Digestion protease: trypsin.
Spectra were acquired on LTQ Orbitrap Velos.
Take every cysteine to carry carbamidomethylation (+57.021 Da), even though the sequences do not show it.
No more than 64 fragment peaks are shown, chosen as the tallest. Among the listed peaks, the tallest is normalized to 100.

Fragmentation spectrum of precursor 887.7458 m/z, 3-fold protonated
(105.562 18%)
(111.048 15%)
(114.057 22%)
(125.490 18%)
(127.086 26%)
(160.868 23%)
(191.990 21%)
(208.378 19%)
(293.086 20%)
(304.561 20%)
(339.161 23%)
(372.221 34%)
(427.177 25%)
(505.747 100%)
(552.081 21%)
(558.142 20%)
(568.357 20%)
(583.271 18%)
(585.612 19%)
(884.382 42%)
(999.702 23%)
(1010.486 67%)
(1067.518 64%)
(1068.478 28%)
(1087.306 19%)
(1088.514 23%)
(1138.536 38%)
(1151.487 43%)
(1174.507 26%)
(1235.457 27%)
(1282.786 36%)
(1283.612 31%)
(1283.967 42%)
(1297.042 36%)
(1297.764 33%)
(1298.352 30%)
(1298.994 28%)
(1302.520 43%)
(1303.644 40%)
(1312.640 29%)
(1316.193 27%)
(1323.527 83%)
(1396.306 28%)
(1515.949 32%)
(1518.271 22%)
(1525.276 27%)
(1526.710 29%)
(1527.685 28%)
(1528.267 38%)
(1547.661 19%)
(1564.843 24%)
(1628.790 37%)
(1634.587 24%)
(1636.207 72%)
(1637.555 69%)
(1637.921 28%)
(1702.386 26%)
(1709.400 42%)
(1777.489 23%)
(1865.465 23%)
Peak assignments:
| m/z | ion |
|---|---|
| 372.22 | y4+ |
| 1010.49 | y11+ |
| 505.75 | y11++ |
| 1067.52 | y12+ |
| 1138.54 | y13+ |
| 884.38 | b10+ |
| 1151.49 | b13+ |
Leading candidate: GAP(+15.99)GDRGEAGPP(+15.99)GPAGFAGPP(+15.99)GADGQPGAK, speculative, 35%; or anything else, fair, 65%
Measured neutral mass: 2660.216 Da